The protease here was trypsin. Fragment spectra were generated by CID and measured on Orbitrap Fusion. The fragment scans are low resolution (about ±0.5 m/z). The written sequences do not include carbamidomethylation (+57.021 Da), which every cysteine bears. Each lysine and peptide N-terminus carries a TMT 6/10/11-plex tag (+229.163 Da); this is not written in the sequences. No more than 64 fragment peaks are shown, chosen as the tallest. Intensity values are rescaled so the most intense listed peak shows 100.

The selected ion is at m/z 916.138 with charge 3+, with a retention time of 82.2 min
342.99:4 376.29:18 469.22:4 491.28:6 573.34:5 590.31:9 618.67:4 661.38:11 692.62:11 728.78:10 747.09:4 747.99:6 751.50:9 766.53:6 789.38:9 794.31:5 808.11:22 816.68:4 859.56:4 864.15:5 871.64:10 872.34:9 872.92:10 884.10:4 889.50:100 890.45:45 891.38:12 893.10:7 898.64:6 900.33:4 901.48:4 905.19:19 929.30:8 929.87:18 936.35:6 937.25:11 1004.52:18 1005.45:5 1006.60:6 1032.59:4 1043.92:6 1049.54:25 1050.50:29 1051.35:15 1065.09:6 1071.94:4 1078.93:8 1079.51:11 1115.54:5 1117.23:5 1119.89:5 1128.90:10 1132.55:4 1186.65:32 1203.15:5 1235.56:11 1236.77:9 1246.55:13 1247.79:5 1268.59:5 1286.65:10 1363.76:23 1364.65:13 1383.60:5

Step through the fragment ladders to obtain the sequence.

At charge 3+, a precursor m/z of 916.138 gives a neutral mass of 2745.392 Da.

y series (read from the C-terminus; start 19.018, water plus a proton):
y1 376.29: +357.27 = K(+229.16)
y2 491.28: +114.99 = D
y3 590.31: +99.03 = V
y4 661.38: +71.07 = A
y6 889.50: +228.12 = a mass that would fit D + L/I, or E + V, or M + P, or N + N
y7 1004.52: +115.02 = D
y8 1132.55: +128.03 = Q
y9 1246.55: +114.00 = N
y10 1383.60: +137.05 = H
Between the last y ion and the whole peptide (MH+): 1362.80 = a gap of unknown composition

Series: b; read from: N-terminus; start: a proton (1.007):
b 789.38: +788.37 = a gap of unknown composition
b 936.35: +146.97 = F
b 1049.54: +113.19 = L/I
b 1235.56: +186.02 = W
b 1363.76: +128.20 = Q

From these steps alone: <gap 788.37>FLWQHNQD<gap 228.12>AVDK. Any L could be I.

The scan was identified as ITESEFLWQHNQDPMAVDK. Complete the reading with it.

- (tmt)-ITESE: calculated 788.412, observed 788.37
- PM: calculated 228.093, observed 228.12
The whole peptide comes to 2745.384 Da, against 2745.392 measured.

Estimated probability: 99%
Assignments: y1+ +K at 376.29, y2+ +D at 491.28, y3+ +V at 590.31, y4+ +A at 661.38, y6+ +PM at 889.50, y7+ +D at 1004.52, y8+ +Q at 1132.55, y9+ +N at 1246.55, y10+ +H at 1383.60, y10++ at 692.62, b5+ at 789.38, b6+ +F at 936.35, b7+ +L at 1049.54, b8+ +W at 1235.56, b9+ +Q at 1363.76, b11++ +HN at 808.11, b13++ +QD at 929.87, b16++ +PMA at 1079.51, b17++ +V at 1128.90, y8-NH3+ at 1115.54, b12++ or y6-NH3+ at 872.34, y6+ isotope at 890.45, y7+ isotope at 1005.45, b9+ isotope at 1364.65